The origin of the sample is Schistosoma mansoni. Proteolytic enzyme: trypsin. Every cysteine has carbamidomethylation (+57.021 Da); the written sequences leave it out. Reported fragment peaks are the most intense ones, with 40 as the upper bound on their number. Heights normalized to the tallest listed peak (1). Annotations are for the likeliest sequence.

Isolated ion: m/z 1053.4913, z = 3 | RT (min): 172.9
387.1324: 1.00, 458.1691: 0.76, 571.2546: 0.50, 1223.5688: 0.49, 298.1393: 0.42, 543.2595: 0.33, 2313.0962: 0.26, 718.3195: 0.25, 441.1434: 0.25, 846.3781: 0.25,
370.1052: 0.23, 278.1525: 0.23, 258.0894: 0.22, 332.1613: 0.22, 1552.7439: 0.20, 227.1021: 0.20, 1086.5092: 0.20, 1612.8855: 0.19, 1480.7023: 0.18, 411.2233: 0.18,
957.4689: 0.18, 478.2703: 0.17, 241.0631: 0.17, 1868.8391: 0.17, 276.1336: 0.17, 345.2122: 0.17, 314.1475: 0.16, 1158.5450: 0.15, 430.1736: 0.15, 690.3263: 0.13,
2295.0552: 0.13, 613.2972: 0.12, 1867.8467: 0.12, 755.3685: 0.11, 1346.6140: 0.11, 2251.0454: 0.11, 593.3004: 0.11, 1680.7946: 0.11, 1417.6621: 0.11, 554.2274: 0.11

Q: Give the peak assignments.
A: 227.1021 (int(PE)), 258.0894 (b2), 276.1336 (int(FQ)), 278.1525 (y2), 298.1393 (int(PEA)), 314.1475 (int(PSF-H2O)), 332.1613 (int(PSF)), 387.1324 (b3), 411.2233 (int(PEAL)), 430.1736 (a4), 458.1691 (b4), 478.2703 (y4), 543.2595 (a5), 571.2546 (b5), 690.3263 (a6), 718.3195 (b6), 755.3685 (y6), 846.3781 (b7), 957.4689 (y8), 1086.5092 (y9), 1223.5688 (y10), 1480.7023 (y13), 1680.7946 (y15), 1868.8391 (y17), 2295.0552 (y21-H2O), 2313.0962 (y21)

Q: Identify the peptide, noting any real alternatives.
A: CPEALFQPSFLGMEASGIHETTYNSIMK [secure]

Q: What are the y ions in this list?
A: y2, y4, y6, y8, y9, y10, y13, y15, y17 and y21.

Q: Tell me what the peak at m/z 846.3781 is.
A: m/z 846.3781 is b7: the first 7 residues (CPEALFQ), charge 1+.

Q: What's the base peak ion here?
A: The ion observed at m/z 387.1324 is b3. It represents the first 3 residues (CPE), charge 1+.

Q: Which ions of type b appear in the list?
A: b2, b3, b4, b5, b6 and b7.